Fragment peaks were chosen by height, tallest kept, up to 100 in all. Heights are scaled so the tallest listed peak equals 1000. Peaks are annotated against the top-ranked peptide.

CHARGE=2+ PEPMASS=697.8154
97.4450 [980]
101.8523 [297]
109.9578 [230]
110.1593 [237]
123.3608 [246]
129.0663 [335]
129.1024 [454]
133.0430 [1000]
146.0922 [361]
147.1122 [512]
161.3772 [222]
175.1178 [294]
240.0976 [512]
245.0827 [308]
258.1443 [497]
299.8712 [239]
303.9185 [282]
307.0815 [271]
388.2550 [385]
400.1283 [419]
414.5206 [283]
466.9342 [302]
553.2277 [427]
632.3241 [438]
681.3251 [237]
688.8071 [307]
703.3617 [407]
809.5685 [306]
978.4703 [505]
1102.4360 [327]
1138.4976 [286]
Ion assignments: 129.1024 -> y1-H2O; 133.0430 -> immonium C(cam); 147.1122 -> y1; 240.0976 -> b2-NH3; 258.1443 -> y2-NH3; 388.2550 -> y3; 400.1283 -> b3-NH3; 632.3241 -> y5; 688.8071 -> prec-H2O++; 703.3617 -> y6; 978.4703 -> y9; 1102.4360 -> b10-H2O; 1138.4976 -> y10
Match: QQC(cam)SSTAEDLQK
Match probability: 99%
Calculated monoisotopic mass: 1393.6144 Da | Share of listed intensity explained: 51% | Bonds covered: 6 of 11 | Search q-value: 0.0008 | Source protein: Ecotropic viral integration site 5 like (Evi5l, H3BKQ3) | Protein positions: 435-446 | Organism: Mus musculus | Residues the ladder does not order: S4-T6, E8-D9, L10-Q11

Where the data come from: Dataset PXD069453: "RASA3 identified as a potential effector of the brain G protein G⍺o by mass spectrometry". The analysed material came from Mus musculus. Sample conditions: material: whole brain lysate immunoprecipitate; treatment: control IgG IP; extract: gel plug in-gel tryptic digest. The protein sample was treated with trypsin for digestion. Recorded with HCD fragmentation (instrument: Q Exactive Plus).